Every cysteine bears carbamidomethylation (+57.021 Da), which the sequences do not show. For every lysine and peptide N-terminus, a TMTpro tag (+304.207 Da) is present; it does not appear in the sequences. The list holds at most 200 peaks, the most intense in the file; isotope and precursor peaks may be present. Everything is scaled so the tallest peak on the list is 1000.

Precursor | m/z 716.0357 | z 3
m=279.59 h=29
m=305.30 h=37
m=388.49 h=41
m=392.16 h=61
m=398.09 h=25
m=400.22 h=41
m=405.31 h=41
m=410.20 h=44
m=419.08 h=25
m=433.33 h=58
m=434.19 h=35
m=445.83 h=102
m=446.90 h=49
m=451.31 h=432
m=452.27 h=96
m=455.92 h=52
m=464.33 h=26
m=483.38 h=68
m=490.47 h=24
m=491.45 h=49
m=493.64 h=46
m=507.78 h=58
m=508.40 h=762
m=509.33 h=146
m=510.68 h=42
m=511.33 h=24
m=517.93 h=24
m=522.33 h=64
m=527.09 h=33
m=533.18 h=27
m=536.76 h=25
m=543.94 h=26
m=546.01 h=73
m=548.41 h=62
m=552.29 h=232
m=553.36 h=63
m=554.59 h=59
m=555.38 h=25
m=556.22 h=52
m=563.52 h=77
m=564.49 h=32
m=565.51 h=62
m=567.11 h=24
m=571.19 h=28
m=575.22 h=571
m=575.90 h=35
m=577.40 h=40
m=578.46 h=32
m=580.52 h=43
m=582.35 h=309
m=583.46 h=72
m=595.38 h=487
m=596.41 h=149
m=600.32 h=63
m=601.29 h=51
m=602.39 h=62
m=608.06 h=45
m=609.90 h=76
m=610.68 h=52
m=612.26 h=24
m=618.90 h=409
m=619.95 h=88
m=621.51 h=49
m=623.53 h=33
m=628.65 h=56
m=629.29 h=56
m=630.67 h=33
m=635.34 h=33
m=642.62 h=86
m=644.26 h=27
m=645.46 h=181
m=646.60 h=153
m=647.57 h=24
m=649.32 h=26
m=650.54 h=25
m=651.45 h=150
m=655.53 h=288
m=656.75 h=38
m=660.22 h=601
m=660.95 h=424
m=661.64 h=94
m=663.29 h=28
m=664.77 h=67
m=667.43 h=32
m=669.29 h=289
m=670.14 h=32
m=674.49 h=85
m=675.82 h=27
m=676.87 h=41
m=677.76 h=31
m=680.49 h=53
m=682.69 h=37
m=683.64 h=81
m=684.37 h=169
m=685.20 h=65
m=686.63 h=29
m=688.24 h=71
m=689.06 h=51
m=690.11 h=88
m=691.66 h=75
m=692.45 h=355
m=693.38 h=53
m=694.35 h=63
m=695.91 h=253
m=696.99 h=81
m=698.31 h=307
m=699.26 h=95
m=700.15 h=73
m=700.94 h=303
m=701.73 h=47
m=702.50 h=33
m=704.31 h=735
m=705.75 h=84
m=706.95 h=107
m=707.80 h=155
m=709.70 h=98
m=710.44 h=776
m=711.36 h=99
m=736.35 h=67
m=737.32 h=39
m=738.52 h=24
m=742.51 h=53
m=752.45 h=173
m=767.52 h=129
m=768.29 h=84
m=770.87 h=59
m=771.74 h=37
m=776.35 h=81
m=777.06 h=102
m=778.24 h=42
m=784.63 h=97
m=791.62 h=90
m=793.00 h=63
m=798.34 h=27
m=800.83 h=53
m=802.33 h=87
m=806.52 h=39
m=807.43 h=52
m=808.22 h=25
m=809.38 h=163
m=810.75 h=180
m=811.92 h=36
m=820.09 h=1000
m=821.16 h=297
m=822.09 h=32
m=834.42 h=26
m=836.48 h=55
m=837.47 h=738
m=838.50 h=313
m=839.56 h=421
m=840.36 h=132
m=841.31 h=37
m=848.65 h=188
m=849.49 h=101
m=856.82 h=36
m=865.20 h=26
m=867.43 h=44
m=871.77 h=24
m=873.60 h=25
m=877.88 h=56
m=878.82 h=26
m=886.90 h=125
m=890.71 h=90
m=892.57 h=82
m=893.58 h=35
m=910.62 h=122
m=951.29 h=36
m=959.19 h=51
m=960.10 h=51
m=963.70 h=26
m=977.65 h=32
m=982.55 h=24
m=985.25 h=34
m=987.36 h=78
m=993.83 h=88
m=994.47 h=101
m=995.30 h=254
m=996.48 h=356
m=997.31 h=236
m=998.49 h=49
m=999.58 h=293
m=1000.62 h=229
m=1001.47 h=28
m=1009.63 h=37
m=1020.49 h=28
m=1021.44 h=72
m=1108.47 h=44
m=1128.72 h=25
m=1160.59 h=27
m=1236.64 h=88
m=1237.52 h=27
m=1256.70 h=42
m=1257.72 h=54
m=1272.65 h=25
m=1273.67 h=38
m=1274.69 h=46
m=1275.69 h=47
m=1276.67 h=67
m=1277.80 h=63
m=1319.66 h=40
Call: SCPSTPSSGATVDSGK
Est. probability: 0.99
Mods: only the fixed ones | Elemental formula: C76[13C]14H150N20[15N]4O33S | Calculated mass: 2145.0869 Da | Error: -0.8 ppm | Species: Homo sapiens | Precursor neutral mass: 2145.085 Da
What each peak is:
m/z 451.31: y_1
m/z 452.27: y_1 iso1
m/z 508.40: y_2
m/z 509.33: y_2 iso1
m/z 552.29: b_2
m/z 553.36: b_2 iso1
m/z 595.38: y_3
m/z 596.41: y_3 iso1
m/z 618.90: b_10^2+
m/z 649.32: b_3
m/z 655.53: y_11^2+
m/z 669.29: b_11^2+
m/z 692.45: y_4-18
m/z 710.44: y_4
m/z 711.36: y_4 iso1
m/z 736.35: b_4
m/z 737.32: b_4 iso1
m/z 767.52: b_13-18^2+
m/z 776.35: b_13^2+
m/z 809.38: y_5 or a_5
m/z 820.09: b_14^2+
m/z 837.47: b_5
m/z 838.50: b_5 iso1
m/z 839.56: b_15-18^2+
m/z 848.65: b_15^2+
m/z 892.57: y_6-18
m/z 893.58: y_6-18 iso1
m/z 910.62: y_6
m/z 1236.64: b_10
m/z 1237.52: b_10 iso1

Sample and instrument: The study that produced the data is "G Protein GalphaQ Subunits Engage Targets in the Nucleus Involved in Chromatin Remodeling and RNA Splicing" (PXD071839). The sample was obtained from Homo sapiens. Proteolytic enzyme: trypsin. The fragmentation method was CID, and the measurements were made on Orbitrap Fusion. Fragment m/z values are accurate only to about 0.5.